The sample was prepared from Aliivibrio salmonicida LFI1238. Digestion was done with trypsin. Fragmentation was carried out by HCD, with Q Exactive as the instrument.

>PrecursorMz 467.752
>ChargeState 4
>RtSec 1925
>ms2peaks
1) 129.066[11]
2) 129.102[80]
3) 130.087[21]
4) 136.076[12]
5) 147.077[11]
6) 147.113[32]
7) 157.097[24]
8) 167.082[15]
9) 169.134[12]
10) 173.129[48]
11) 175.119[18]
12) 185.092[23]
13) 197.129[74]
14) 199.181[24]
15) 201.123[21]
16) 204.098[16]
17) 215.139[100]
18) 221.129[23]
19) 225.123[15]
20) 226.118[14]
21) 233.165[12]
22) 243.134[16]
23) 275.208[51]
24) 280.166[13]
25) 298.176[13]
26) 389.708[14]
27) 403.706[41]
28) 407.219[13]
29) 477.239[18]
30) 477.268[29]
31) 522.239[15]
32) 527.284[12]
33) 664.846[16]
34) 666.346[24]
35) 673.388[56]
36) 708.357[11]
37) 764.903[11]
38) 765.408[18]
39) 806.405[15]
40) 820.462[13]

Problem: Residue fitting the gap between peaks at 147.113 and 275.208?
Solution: The residue matching the gap of 128.095 is lysine (K), residue mass 128.095.

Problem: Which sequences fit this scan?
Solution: {"ELPSLIEEHFPVSDKK": "very strong"}

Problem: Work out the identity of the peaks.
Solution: {"129.102": "y1-H2O", "130.087": "y1-NH3", "147.113": "y1", "215.139": "a2", "225.123": "b2-H2O", "243.134": "b2", "275.208": "y2", "280.166": "LPS-H2O internal", "298.176": "LPS internal", "407.219": "y14(4+)", "477.268": "y4", "527.284": "PVSDK internal", "664.846": "y11(2+)", "673.388": "y6", "764.903": "y13(2+)", "765.408": "y13(2+) 13C", "820.462": "y7"}